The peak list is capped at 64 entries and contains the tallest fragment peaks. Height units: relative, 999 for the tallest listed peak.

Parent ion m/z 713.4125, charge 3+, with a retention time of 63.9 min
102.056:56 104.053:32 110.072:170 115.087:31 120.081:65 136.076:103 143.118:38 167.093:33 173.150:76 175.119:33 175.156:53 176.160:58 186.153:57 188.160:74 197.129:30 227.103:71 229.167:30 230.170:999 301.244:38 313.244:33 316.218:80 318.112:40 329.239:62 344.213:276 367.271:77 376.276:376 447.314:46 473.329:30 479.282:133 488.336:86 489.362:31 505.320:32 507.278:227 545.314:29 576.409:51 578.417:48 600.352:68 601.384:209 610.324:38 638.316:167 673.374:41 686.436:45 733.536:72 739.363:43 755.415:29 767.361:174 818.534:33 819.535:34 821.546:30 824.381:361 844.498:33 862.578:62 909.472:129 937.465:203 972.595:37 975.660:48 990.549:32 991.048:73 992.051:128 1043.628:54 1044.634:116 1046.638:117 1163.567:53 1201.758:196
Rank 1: (tmt)-NYMEGLPELEK(tmt)K(tmt)
Confidence in the match: 99%
Mods: a TMT 6/10/11-plex tag on the N-terminus, a TMT 6/10/11-plex tag on K11 and a TMT 6/10/11-plex tag on K12
Chemical formula: C88[13C]12H163N18[15N]3O27S
Calculated mass: 2137.2062 Da
Explained intensity: 69%
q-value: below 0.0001
Protein match: Mitogen-activated protein kinase 12 (Mapk12, O08911)
Ion assignments: 376.276 = y1, 733.536 = y2, 367.271 = y2(2+), 862.578 = y3, 975.660 = y4, 488.336 = y4(2+), 1201.758 = y6, 601.384 = y6(2+), 686.436 = y8(2+), 344.213 = b1, 507.278 = b2, 638.316 = b3, 767.361 = b4, 824.381 = b5, 937.465 = b6, 1163.567 = b8, 316.218 = a1, 479.282 = a2, 610.324 = a3, 739.363 = a4, 909.472 = a6, 227.103 = int(PE), 318.112 = int(MEG), 102.056 = immonium E, 104.053 = immonium M, 136.076 = immonium Y, 230.170 = cleaved tag

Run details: The sample was taken from Mus musculus. Sample conditions: material: skeletal muscle. Enzyme: trypsin. MS used: Q Exactive HF.